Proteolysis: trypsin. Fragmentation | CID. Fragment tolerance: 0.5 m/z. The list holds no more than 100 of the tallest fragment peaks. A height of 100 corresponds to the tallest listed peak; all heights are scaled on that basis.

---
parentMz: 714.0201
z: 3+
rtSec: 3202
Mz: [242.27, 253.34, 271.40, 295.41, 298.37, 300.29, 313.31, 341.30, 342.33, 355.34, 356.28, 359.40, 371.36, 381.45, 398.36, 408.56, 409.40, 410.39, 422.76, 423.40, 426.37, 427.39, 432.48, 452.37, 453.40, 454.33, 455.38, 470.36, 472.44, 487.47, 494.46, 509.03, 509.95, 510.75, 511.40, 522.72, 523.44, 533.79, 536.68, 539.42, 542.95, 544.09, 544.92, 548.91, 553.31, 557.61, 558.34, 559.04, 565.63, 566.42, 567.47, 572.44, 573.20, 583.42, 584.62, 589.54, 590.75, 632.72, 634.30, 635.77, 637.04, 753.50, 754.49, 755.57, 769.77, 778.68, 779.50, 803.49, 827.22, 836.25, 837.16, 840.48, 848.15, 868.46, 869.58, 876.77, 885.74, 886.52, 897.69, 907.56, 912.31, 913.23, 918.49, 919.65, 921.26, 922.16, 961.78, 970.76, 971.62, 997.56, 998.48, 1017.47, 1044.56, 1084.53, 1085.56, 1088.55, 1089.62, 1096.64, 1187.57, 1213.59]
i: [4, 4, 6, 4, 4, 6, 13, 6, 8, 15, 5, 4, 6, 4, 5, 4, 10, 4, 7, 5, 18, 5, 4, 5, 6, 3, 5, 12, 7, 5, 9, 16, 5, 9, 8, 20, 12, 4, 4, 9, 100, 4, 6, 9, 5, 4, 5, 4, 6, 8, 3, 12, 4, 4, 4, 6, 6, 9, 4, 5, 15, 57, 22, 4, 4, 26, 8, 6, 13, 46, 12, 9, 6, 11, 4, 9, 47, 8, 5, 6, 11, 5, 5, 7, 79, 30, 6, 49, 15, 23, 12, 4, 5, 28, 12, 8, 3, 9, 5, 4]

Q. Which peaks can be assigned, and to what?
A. y7 753.50 | y8 +D 868.46 | y9 +E 997.56 | y10 +V 1096.64 | y10++ 548.91 | y14++ 778.68 | y15++ +D 836.25 | y16++ +V 885.74 | y17++ +A 921.26 | y18++ +V 970.76 | b3 +SLV 300.29 | b4 +A 371.36 | b5 +V 470.36 | b9 907.56 | b10 +H 1044.56 | b10++ 522.72 | b11++ +V 572.44 | b12++ +E 637.04 | b17++ 919.65 | b18+++ +G 632.72 | b5-H2O 452.37 | y7 isotope 754.49 | y8 isotope 869.58 | y9 isotope 998.48

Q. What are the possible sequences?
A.
1. SLVAVDHNAHVEDPSHEGVK [very strong, 99%]

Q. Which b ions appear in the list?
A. b3, b4, b5, b9, b10, b11, b12, b17 and b18.